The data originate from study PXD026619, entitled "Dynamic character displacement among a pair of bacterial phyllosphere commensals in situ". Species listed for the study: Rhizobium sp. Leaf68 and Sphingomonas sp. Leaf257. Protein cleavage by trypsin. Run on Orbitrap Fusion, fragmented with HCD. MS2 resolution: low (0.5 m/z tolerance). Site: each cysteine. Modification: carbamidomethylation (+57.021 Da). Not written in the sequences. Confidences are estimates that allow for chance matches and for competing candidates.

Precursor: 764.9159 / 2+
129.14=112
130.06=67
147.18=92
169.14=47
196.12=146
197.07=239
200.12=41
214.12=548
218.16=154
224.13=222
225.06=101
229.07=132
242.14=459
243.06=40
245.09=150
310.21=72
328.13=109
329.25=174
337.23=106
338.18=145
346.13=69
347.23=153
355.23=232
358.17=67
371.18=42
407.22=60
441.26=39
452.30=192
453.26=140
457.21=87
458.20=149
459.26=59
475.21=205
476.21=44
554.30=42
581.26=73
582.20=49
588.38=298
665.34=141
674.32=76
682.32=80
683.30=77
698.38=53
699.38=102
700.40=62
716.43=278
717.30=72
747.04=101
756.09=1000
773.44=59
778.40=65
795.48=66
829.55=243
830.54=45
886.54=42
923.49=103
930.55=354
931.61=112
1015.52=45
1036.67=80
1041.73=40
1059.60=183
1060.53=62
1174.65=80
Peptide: QLIDETLQIQEAK (0.99)
Modified residues: none; Precursor mass error: +1.8 ppm; Explained intensity: 73%; Bonds covered: 11 of 12; Precursor neutral mass: 1527.817 Da
Explained peaks: p-H2O++ 756.09, a2 214.12, b2 242.14, y8 930.55, y5 588.38, y6 716.43, y7 829.55, b3 355.23, b2-H2O 224.13, y4 475.21, b4-H2O 452.30, y9 1059.60, y3-H2O 329.25, y2 218.16, y3 347.23, y4-NH3 458.20, b3-NH3 338.18, y8 M+1 931.61, y1-H2O 129.14, b3-H2O 337.23, b8-H2O 923.49, y6-NH3 699.38, y1 147.18, b9-H2O 1036.67, b6-H2O 682.32, y10 1174.65, b5-H2O 581.26, y6 M+1 717.30, b7-H2O 795.48, y9 M+1 1060.53, b6 700.40, y4-NH3 M+1 459.26, y6-H2O 698.38, y7 M+1 830.54, y4 M+1 476.21, y2-H2O 200.12